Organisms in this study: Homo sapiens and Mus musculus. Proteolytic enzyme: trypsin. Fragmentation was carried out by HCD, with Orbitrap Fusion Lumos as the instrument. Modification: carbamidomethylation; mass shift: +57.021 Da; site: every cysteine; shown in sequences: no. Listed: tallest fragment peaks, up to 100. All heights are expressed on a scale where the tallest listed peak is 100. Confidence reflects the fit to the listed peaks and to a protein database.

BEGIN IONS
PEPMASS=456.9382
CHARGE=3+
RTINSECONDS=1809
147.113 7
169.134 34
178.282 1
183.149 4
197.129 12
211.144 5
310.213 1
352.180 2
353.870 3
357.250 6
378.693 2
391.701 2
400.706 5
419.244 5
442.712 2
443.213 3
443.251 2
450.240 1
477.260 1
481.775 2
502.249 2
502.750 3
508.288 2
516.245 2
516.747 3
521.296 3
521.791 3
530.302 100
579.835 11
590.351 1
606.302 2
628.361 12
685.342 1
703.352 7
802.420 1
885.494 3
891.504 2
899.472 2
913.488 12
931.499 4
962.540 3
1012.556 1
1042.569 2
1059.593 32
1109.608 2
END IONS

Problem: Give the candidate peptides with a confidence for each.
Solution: IPVPANRYTPLK (almost certain)

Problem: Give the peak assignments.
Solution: 147.113 [y1]; 169.134 [PV-CO internal]; 183.149 [a2]; 197.129 [PV internal]; 211.144 [b2]; 310.213 [b3]; 353.870 [y9+++]; 357.250 [y3]; 419.244 [y11+++]; 481.775 [y8++]; 521.296 [y9-H2O++]; 521.791 [y9-NH3++]; 530.302 [y9++]; 579.835 [y10++]; 628.361 [y11++]; 703.352 [PANRYT internal]; 891.504 [y7]; 962.540 [y8]; 1012.556 [b9]; 1042.569 [y9-NH3]; 1059.593 [y9]; 1109.608 [b10]